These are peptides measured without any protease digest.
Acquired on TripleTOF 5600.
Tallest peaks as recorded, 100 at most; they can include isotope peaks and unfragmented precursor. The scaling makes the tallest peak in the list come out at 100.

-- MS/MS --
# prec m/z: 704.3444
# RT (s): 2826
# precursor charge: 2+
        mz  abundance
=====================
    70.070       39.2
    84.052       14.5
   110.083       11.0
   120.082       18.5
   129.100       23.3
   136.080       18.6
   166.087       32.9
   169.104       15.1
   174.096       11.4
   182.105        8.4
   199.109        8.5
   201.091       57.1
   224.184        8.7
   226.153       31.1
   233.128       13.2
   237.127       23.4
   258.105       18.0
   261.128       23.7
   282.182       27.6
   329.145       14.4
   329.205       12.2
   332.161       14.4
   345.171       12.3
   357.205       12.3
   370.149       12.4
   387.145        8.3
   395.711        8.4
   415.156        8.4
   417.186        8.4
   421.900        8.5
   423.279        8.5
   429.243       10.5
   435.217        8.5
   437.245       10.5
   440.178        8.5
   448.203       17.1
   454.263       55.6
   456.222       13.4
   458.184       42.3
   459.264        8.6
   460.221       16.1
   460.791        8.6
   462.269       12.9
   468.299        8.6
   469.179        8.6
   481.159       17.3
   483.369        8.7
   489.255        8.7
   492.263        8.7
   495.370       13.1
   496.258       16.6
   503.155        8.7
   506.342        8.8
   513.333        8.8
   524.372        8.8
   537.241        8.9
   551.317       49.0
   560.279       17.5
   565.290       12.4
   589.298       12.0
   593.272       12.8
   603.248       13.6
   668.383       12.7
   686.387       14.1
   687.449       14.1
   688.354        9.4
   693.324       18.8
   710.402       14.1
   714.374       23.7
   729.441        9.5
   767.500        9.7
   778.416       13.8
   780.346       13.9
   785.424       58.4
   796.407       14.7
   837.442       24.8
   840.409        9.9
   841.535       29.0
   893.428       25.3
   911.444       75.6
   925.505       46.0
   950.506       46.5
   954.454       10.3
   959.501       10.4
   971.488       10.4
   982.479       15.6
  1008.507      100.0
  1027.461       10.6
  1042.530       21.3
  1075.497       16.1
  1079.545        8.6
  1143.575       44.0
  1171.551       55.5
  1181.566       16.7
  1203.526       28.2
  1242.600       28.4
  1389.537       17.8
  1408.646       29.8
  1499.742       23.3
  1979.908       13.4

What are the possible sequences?
AEQEPKIDPYAF (99%)

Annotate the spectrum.
120.082 -> F immonium, 166.087 -> y1, 201.091 -> b2, 237.127 -> y2, 329.145 -> b3, 332.161 -> int PYA, 440.178 -> b4-H2O, 454.263 -> int PKID, 456.222 -> b8^2, 458.184 -> b4, 537.241 -> b5-H2O, 551.317 -> int PKIDP, 778.416 -> b7-H2O, 796.407 -> b7, 893.428 -> b8-H2O, 911.444 -> b8, 950.506 -> y8, 1008.507 -> b9, 1079.545 -> y9, 1143.575 -> a10, 1171.551 -> b10, 1242.600 -> b11

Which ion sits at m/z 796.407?
Peak m/z 796.407 -> b7: the first 7 residues (AEQEPKI), charge 1+.